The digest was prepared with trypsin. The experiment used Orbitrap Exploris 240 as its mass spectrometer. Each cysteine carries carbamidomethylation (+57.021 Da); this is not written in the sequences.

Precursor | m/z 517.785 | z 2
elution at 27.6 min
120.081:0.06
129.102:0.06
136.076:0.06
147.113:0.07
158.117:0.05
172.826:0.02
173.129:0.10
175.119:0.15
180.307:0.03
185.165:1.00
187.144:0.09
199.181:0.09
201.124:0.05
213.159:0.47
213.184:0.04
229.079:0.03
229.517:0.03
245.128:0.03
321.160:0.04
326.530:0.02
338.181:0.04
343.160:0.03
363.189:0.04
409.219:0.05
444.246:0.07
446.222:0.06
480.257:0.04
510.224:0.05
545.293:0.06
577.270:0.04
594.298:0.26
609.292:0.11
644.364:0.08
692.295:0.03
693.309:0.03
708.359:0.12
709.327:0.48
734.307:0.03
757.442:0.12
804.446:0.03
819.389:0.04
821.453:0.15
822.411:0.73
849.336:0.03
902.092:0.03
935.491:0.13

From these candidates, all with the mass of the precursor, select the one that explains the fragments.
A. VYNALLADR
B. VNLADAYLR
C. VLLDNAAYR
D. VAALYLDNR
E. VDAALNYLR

C, VLLDNAAYR. For the b and y ions, the match counts are 2 for A, 4 for B, 9 for C, 2 for D and 2 for E.

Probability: 0.99
Peak assignments: immonium Y 136.076, y1 175.119, a2 185.165, b2 213.159, y2 338.181, int LDN 343.160, y3 409.219, y4 480.257, y5-NH3 577.270, y5 594.298, y6-NH3 692.295, y6 709.327, y7 822.411, y8 935.491